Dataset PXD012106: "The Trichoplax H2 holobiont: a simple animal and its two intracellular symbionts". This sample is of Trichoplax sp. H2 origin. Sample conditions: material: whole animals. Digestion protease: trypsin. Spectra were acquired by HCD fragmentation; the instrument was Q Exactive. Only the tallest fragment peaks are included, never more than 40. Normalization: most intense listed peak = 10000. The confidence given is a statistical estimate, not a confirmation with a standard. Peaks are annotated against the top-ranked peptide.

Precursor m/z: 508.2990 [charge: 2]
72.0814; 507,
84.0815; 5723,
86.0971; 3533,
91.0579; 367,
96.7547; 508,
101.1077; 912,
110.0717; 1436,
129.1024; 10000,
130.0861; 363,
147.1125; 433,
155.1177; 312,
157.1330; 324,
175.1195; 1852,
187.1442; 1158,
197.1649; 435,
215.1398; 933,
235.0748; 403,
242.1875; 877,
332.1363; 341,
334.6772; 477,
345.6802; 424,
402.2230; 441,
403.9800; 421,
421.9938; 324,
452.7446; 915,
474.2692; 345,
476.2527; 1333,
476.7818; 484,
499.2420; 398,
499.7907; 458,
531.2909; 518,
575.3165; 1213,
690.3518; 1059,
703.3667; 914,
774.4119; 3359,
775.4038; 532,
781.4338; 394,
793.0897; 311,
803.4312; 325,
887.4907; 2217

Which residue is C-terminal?
R (arginine).

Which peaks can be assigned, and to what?
72.08 -> immonium V, 84.08 -> immonium K-NH3, 86.10 -> immonium L/I, 101.11 -> a1+, 175.12 -> y1+, 242.19 -> b2+, 474.27 -> y4+, 499.79 -> p-NH3++, 575.32 -> y5+, 774.41 -> y7+, 887.49 -> y8+

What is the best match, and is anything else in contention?
1) KLAQTVAER | 99%

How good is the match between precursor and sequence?
With a calculated m/z of 508.2984, the error comes to +1.2 ppm.

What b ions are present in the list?
b2.